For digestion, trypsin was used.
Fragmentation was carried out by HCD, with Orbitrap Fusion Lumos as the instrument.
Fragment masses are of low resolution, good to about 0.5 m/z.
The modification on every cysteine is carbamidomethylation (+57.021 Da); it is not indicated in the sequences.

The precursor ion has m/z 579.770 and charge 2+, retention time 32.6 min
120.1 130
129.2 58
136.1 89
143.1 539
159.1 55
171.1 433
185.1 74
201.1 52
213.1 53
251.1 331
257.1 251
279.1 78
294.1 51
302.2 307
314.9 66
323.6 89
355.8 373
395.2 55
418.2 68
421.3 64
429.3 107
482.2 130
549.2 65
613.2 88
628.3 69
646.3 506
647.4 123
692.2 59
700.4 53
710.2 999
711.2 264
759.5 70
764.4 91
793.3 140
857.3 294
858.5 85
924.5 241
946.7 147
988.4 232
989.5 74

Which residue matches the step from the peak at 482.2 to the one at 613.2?
The residue matching the gap of 131.0 is methionine (M), residue mass 131.0.

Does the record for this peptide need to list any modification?
Yes. The peptide carries the following: oxidation on M9.

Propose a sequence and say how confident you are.
AVMFPMSTM(+15.99)K
Conf.: almost certain, 99%

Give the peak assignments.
[(294.1, "y2"), (395.2, "y3"), (482.2, "y4"), (613.2, "y5"), (710.2, "y6"), (355.8, "y6^2"), (857.3, "y7"), (429.3, "y7^2"), (988.4, "y8"), (171.1, "b2"), (302.2, "b3"), (764.4, "b7"), (129.2, "y1-H2O"), (692.2, "y6-H2O"), (143.1, "a2"), (421.3, "a4"), (120.1, "immonium F"), (711.2, "y6+i"), (858.5, "y7+i"), (989.5, "y8+i")]

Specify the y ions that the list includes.
y2, y3, y4, y5, y6, y7 and y8.

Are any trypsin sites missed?
No missed sites.

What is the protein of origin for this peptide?
MAP7 domain-containing protein 3 (MAP7D3, Q8IWC1, Homo sapiens), residues 271 to 280.

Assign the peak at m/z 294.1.
The peak at m/z 294.1 is assigned to y2, which represents the last 2 residues (MK), charge 1+.